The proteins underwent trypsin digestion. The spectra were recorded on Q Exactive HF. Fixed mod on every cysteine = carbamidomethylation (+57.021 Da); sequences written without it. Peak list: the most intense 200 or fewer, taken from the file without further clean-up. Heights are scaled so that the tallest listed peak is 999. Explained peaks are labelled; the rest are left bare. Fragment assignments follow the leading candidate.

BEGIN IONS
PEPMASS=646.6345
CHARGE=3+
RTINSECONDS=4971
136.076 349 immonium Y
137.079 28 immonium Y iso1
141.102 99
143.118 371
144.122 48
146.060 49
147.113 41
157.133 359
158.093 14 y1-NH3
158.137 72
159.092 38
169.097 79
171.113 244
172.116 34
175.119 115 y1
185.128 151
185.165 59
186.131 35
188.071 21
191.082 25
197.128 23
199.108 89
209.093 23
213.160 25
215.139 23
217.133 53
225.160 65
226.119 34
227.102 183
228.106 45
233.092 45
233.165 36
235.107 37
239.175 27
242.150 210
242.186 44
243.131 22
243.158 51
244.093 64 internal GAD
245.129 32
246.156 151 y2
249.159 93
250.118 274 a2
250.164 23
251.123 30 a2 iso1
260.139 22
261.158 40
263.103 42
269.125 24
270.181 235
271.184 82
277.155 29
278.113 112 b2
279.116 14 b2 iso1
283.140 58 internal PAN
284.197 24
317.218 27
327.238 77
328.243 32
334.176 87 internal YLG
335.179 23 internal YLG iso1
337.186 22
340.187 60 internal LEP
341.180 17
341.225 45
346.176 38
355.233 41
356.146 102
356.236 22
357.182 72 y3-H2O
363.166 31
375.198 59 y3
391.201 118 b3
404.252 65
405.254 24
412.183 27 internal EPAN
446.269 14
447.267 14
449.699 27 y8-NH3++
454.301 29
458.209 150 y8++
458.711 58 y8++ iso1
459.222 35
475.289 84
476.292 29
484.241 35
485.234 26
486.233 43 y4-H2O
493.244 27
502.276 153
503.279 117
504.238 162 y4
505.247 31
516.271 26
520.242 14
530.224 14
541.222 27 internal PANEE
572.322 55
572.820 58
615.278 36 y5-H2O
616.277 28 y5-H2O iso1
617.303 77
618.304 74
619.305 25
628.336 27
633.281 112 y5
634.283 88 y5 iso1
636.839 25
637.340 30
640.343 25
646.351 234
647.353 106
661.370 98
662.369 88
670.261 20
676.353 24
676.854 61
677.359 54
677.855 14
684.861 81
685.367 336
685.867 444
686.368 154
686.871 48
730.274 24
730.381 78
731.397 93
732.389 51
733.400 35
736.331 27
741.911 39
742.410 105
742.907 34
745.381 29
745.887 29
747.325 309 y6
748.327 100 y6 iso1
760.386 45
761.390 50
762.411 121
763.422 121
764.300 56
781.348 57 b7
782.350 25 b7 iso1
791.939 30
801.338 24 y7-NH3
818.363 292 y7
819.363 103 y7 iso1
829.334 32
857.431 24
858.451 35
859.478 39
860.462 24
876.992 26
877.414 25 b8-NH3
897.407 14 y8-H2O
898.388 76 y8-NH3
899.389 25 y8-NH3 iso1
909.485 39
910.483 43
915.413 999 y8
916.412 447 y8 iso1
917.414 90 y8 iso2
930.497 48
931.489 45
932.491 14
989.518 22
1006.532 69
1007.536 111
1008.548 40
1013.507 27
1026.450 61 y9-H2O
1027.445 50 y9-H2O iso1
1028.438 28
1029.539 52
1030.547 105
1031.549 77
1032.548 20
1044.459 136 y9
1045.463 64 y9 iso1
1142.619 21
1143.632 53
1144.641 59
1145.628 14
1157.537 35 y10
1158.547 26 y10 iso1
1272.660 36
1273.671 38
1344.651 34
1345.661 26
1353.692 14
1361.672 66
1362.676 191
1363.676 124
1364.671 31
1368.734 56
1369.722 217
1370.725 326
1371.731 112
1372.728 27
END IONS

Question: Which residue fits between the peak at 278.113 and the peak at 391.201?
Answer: The residue matching the gap of 113.088 is leucine or isoleucine (L/I), residue mass 113.084.

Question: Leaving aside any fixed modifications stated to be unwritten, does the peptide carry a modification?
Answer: No, none to report.

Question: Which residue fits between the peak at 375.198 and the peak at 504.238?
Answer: Here the gap is 129.040, a match for glutamate (E) with its residue mass of 129.043.

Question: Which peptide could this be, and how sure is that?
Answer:
1. NYLGADFLEPANEEEAR (confidence 99%)
Probably co-isolated: AIGLVIPELNGKLDGAAQR (3+), giving b2 at 185.13, b3 at 242.15, b4 at 355.23, b5 at 454.30, y5 at 502.28, y6 at 617.30, y7 at 730.38, y10 at 1029.54, y11 at 1142.62